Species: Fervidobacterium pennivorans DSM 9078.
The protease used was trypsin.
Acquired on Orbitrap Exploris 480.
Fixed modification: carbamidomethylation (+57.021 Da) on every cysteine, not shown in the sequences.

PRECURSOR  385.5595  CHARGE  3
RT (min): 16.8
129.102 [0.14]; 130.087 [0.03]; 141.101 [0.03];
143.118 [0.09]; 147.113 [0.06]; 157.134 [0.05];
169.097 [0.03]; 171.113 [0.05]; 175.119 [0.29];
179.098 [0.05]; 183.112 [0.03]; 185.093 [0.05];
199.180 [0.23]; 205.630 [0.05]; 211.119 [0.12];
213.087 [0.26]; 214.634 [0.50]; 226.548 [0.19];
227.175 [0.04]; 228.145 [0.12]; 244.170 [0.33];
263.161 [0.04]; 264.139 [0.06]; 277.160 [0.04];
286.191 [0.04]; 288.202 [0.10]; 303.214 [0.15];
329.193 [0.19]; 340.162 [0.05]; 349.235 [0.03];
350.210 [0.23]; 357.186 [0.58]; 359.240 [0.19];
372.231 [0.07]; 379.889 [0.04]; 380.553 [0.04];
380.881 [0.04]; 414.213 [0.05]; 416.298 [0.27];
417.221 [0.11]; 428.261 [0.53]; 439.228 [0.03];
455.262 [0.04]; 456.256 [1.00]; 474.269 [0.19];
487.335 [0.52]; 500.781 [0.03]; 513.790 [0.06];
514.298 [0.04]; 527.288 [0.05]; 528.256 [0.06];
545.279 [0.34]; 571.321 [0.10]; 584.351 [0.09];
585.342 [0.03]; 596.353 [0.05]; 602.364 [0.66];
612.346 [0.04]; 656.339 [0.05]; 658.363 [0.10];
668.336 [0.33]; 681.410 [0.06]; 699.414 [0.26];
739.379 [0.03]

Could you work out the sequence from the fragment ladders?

The neutral mass of the precursor (m/z 385.5595, 3+) is 1153.657 Da.

y series read C-terminus first; origin at water plus a proton (19.018):
y1 147.113: +128.095 = K
y2 303.214: +156.101 = R
y3 416.298: +113.084 = L/I
y4 487.335: +71.037 = A
y5 602.364: +115.029 = D
y6 699.414: +97.050 = P
From the last y ion to the intact peptide (MH+): 455.25 = an unread stretch

In the b series, reading runs from the N-terminus and begins at a proton (1.007):
b2 228.145: +227.138 = a gap (could be A + R, or L/I + N, or Q + V, in either order)
b3 357.186: +129.041 = E
b4 456.256: +99.070 = V
b6 668.336: +212.080 = a gap (could be D + P, in either order)
b7 739.379: +71.043 = A
Taking water and the last b ion from MH+ leaves 397.27 = an unread stretch

Reading, N- to C-terminus: <227.138>EVPDALRK (unresolved stretches are given as masses). Leu and Ile weigh the same, so both are written L.

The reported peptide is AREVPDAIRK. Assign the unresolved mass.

227.138 Da is AR, whose residues add up to 227.138.
Whole peptide: calculated 1153.657 Da, measured 1153.657.

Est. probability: 99%
Peak assignments: 129.102 [y_1-H2O], 130.087 [y_1-NH3], 147.113 [y_1], 179.098 [b_3(2+)], 185.093 [int(PD-CO)], 211.119 [b_2-NH3], 213.087 [int(PD)], 228.145 [b_2], 244.170 [y_4(2+)], 277.160 [b_5(2+)], 286.191 [y_2-NH3], 303.214 [y_2], 329.193 [a_3], 340.162 [b_3-NH3], 350.210 [y_6(2+)], 357.186 [b_3], 416.298 [y_3], 428.261 [a_4], 439.228 [b_4-NH3], 455.262 [y_8-H2O(2+)], 456.256 [b_4], 487.335 [y_4], 584.351 [y_5-H2O], 602.364 [y_5], 668.336 [b_6], 681.410 [y_6-H2O], 699.414 [y_6], 739.379 [b_7]